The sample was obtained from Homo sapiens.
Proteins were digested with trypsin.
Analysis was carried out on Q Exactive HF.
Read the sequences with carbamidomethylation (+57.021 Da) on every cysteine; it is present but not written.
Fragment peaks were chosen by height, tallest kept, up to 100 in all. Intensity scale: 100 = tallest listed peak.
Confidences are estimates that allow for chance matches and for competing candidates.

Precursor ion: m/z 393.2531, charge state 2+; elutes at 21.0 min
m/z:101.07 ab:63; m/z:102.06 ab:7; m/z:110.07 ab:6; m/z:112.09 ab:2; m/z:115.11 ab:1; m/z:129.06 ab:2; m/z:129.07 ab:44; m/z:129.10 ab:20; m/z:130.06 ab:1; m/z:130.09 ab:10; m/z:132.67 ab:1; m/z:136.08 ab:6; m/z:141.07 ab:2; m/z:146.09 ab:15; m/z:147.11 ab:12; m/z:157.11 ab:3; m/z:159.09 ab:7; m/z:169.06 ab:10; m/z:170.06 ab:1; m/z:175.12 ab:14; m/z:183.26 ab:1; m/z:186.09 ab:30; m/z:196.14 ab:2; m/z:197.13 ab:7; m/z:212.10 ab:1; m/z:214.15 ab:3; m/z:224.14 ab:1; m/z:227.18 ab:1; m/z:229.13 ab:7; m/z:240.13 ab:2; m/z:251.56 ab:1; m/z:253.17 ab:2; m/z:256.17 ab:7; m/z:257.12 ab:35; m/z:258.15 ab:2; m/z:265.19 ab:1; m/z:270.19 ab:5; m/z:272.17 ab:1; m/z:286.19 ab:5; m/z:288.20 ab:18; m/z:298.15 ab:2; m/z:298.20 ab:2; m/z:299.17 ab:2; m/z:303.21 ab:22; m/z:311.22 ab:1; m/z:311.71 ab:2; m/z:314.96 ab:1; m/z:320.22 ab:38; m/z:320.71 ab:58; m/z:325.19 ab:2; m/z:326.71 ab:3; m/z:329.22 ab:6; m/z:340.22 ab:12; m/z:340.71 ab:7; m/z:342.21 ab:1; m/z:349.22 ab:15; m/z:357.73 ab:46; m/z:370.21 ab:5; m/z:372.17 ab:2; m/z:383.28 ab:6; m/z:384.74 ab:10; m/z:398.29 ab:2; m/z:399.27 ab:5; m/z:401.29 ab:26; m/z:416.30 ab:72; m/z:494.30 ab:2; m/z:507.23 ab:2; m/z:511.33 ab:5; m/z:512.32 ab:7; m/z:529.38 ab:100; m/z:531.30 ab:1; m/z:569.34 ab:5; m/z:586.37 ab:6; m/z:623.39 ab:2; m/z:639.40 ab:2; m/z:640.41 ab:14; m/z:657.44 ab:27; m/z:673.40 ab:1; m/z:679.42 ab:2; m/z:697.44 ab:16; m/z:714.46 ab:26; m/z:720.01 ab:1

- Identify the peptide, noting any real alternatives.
  AGQIIRK (prob. 99%)

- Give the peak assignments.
  101.07 -> a2 | 112.09 -> immonium R-NH3 | 129.07 -> b2 | 129.10 -> y1-H2O | 130.09 -> y1-NH3 | 147.11 -> y1 | 186.09 -> int. GQ | 227.18 -> int. II | 229.13 -> a3 | 257.12 -> b3 | 265.19 -> y4^2 | 270.19 -> int. IR | 286.19 -> y2-NH3 | 299.17 -> int. GQI | 303.21 -> y2 | 320.71 -> y5-NH3^2 | 329.22 -> y5^2 | 342.21 -> a4 | 349.22 -> y6-NH3^2 | 357.73 -> y6^2 | 370.21 -> b4 | 383.28 -> int. IIR | 384.74 -> parent-NH3^2 | 398.29 -> y3-H2O | 399.27 -> y3-NH3 | 416.30 -> y3 | 511.33 -> int. QIIR | 529.38 -> y4 | 639.40 -> b6 | 640.41 -> y5-NH3 | 657.44 -> y5 | 697.44 -> y6-NH3 | 714.46 -> y6

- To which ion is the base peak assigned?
  m/z 529.38 corresponds to y4, i.e. the last 4 residues (IIRK), charge 1+.

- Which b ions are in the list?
  b2, b3, b4 and b6.